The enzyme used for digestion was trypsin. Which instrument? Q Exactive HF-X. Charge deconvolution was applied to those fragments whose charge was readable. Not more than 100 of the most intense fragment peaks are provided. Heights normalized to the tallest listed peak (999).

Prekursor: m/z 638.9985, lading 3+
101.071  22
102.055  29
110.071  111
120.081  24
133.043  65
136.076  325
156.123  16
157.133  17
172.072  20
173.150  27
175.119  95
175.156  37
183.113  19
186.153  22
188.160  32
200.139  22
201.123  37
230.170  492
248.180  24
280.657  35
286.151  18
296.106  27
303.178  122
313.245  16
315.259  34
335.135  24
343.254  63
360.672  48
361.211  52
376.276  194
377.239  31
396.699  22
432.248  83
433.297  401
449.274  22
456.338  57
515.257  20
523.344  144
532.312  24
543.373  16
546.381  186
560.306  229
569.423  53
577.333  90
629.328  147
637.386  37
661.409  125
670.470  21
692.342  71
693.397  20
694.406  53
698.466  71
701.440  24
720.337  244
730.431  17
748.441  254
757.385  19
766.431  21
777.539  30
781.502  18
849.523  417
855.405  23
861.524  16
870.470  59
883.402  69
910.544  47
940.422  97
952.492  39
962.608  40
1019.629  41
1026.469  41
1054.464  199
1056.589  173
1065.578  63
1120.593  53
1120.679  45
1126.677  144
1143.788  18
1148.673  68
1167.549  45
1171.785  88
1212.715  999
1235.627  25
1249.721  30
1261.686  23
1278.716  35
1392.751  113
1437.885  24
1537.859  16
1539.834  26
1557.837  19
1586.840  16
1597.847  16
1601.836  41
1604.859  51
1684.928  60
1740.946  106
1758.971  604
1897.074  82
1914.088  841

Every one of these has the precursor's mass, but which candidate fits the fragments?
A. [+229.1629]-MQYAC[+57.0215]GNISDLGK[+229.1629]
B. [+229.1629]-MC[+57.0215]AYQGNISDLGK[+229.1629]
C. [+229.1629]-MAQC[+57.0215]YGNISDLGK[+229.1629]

C - [+229.1629]-MAQC[+57.0215]YGNISDLGK[+229.1629].

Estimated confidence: 99%
Annotation: Q immonium = 101.071; C(cam) immonium = 133.043; Y immonium = 136.076; tag ion = 230.170; int YGN = 335.135; b1 = 361.211; y1 = 376.276; b2 = 432.248; y2 = 433.297; a3 = 532.312; y3 = 546.381; b3 = 560.306; y4 = 661.409; a4 = 692.342; b4 = 720.337; y5-H2O = 730.431; y5 = 748.441; a5 = 855.405; y6 = 861.524; b5 = 883.402; b6 = 940.422; a7 = 1026.469; b7 = 1054.464; b8 = 1167.549